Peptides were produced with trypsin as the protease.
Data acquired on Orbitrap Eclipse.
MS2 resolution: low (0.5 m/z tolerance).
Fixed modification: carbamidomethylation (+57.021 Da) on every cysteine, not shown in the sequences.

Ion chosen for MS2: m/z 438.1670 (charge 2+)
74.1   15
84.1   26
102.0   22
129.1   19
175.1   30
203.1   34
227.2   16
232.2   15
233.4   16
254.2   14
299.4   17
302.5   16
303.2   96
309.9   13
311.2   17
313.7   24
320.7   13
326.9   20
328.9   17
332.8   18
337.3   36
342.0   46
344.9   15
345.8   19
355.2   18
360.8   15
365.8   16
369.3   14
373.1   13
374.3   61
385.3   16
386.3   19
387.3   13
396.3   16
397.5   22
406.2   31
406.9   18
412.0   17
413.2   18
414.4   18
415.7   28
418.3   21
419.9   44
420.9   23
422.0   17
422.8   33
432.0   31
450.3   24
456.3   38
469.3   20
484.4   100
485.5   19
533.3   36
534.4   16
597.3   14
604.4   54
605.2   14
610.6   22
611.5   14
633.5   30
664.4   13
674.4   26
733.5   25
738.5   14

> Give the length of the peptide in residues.
It contains 7 residues.

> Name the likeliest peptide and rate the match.
GHCECGR (fairly high, 85%)

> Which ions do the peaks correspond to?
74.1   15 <n/a>
84.1   26 <n/a>
102.0   22 <n/a>
129.1   19 <n/a>
175.1   30 <y1>
203.1   34 <n/a>
227.2   16 <n/a>
232.2   15 <y2>
233.4   16 <n/a>
254.2   14 <n/a>
299.4   17 <n/a>
302.5   16 <n/a>
303.2   96 <n/a>
309.9   13 <n/a>
311.2   17 <n/a>
313.7   24 <n/a>
320.7   13 <n/a>
326.9   20 <n/a>
328.9   17 <n/a>
332.8   18 <n/a>
337.3   36 <n/a>
342.0   46 <n/a>
344.9   15 <n/a>
345.8   19 <n/a>
355.2   18 <b3>
360.8   15 <n/a>
365.8   16 <n/a>
369.3   14 <n/a>
373.1   13 <n/a>
374.3   61 <y3-H2O>
385.3   16 <n/a>
386.3   19 <n/a>
387.3   13 <n/a>
396.3   16 <n/a>
397.5   22 <n/a>
406.2   31 <n/a>
406.9   18 <n/a>
412.0   17 <n/a>
413.2   18 <n/a>
414.4   18 <n/a>
415.7   28 <n/a>
418.3   21 <n/a>
419.9   44 <n/a>
420.9   23 <n/a>
422.0   17 <n/a>
422.8   33 <n/a>
432.0   31 <n/a>
450.3   24 <n/a>
456.3   38 <n/a>
469.3   20 <n/a>
484.4   100 <b4>
485.5   19 <b4 M+1>
533.3   36 <n/a>
534.4   16 <n/a>
597.3   14 <n/a>
604.4   54 <n/a>
605.2   14 <n/a>
610.6   22 <n/a>
611.5   14 <n/a>
633.5   30 <n/a>
664.4   13 <n/a>
674.4   26 <n/a>
733.5   25 <n/a>
738.5   14 <n/a>

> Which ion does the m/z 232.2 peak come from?
What appears at m/z 232.2 is y2, namely the last 2 residues (GR), charge 1+.

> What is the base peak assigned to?
That peak, m/z 484.4, is b4: the first 4 residues (GHCE), charge 1+.

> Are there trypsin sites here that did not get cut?
Missed cleavages: none.